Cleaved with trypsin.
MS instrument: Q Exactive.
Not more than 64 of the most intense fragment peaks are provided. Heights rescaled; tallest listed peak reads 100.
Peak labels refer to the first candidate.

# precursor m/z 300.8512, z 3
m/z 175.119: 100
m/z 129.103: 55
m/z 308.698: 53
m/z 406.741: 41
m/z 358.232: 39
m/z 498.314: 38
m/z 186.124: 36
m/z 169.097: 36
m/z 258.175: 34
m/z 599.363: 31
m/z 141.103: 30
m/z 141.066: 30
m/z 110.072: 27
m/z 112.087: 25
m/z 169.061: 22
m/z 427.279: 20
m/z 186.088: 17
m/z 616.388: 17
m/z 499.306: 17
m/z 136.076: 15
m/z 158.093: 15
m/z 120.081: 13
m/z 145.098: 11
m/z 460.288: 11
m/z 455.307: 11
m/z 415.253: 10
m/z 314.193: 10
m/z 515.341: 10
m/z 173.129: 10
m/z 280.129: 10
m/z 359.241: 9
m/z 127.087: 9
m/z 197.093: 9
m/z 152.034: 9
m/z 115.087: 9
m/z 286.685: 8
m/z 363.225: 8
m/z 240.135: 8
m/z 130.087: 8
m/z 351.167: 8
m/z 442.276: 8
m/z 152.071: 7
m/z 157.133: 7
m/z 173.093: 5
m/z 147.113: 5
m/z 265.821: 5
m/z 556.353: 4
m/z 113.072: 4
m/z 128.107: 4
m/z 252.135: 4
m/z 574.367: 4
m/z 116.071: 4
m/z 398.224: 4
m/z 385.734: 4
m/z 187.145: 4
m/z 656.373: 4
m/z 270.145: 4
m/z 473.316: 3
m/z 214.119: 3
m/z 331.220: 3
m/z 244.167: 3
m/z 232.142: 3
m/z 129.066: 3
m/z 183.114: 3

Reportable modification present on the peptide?
Nope.

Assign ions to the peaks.
175.119 is y1 +R, 331.220 is y2 +R, 515.341 is y4 +AL, 258.175 is y4(2+), 616.388 is y5 +T, 308.698 is y5(2+), 358.232 is y6(2+) +V, 415.253 is y7(2+) +N, 186.088 is b2 +AN, 314.193 is y2-NH3, 427.279 is y3-NH3, 498.314 is y4-NH3, 599.363 is y5-NH3, 406.741 is y7-NH3(2+), 169.061 is b2-NH3, 158.093 is a2, 145.098 is internal TA-CO, 173.093 is internal TA, 186.124 is internal NV-CO, 214.119 is internal NV, 442.276 is internal TALR, 112.087 is imm. R-NH3

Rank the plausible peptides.
  ANVTALRR, probability 0.99

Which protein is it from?
T-complex protein 1 subunit gamma (NCU01843, F5HG81), residues 307 to 314.

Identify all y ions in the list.
y1, y2, y4, y5, y6 and y7.